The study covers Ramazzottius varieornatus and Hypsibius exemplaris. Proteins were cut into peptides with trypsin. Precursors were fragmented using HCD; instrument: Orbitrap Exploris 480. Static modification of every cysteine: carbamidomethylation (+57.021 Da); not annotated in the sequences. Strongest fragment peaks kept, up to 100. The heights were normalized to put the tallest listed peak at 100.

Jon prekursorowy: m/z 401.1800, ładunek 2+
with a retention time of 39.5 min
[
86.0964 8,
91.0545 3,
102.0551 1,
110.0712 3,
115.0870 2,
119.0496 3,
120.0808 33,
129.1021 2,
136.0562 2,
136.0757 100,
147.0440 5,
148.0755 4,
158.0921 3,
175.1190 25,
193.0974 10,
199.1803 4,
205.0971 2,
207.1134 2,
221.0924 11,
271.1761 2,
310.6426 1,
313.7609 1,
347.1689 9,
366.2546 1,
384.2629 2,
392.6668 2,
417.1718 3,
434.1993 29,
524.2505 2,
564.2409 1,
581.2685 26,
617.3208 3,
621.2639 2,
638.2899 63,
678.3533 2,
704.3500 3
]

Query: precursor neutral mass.
800.345 Da, found by subtracting 1.00728 from the m/z and multiplying the difference by 2.

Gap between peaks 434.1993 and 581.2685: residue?
A residue mass of 147.0684, that of phenylalanine (F), matches the observed gap of 147.0692.

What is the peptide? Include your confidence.
1. YGFSGDR	0.95

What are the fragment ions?
120.0808 (immonium F); 136.0757 (immonium Y); 158.0921 (y1-NH3); 175.1190 (y1); 193.0974 (a2); 205.0971 (GF internal); 221.0924 (b2); 310.6426 (y6-H2O²⁺); 347.1689 (y3); 392.6668 (prec-NH3²⁺); 417.1718 (y4-NH3); 434.1993 (y4); 564.2409 (y5-NH3); 581.2685 (y5); 621.2639 (y6-NH3); 638.2899 (y6)

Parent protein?
Uncharacterized protein (RvY_06347-2, A0A1D1V7X5, Ramazzottius varieornatus), residues 114 to 120; the same sequence is also encoded elsewhere (other genes: 1).

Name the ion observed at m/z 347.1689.
The signal at m/z 347.1689 is annotated y3: the last 3 residues (GDR), charge 1+.

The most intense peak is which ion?
m/z 136.0757 is due to immonium Y, that is, the immonium ion of tyrosine.